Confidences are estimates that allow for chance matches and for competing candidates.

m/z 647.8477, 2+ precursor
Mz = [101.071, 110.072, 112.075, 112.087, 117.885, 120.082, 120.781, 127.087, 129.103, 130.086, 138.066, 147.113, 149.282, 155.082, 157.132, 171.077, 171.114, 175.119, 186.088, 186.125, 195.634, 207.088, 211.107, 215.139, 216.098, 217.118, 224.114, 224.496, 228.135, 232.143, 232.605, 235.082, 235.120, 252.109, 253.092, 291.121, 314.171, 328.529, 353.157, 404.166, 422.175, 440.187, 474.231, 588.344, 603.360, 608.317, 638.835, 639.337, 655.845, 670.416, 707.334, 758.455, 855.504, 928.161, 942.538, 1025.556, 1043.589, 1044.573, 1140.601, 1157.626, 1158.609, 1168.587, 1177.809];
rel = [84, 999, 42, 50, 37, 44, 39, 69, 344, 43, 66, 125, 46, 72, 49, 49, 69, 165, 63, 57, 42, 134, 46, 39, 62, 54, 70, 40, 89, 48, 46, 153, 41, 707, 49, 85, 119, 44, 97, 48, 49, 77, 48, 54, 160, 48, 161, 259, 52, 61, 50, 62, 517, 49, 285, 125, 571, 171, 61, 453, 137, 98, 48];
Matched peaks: 175.119 [y1 +R], 232.143 [y2 +G], 588.344 [y6], 758.455 [y8 +VA], 855.504 [y9 +P], 942.538 [y10 +S], 1043.589 [y11 +T], 1157.626 [y12 +N], 252.109 [b2 +HN], 353.157 [b3 +T], 440.187 [b4 +S], 1140.601 [y12-17], 235.082 [b2-17], 422.175 [b4-18], 224.114 [a2], 638.835 [precursor-18^2+], 639.337 [precursor-17^2+], 171.114 [internal VA], 216.098 [internal NT], 110.072 [immonium H], 112.087 [immonium R-17]
Ranked matches:
1. HNTSPVATAALGR	99%
Mods: none; Calculated monoisotopic mass: 1293.6789 Da; Intensity explained: 61%; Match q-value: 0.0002; Order taken from the database: V6-A7, T8-L11

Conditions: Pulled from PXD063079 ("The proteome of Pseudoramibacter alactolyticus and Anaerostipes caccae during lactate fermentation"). The study covers Anaerostipes caccae and Pseudoramibacter alactolyticus. The peptides come from proteins digested with trypsin. How were the spectra acquired? On Q Exactive, using HCD.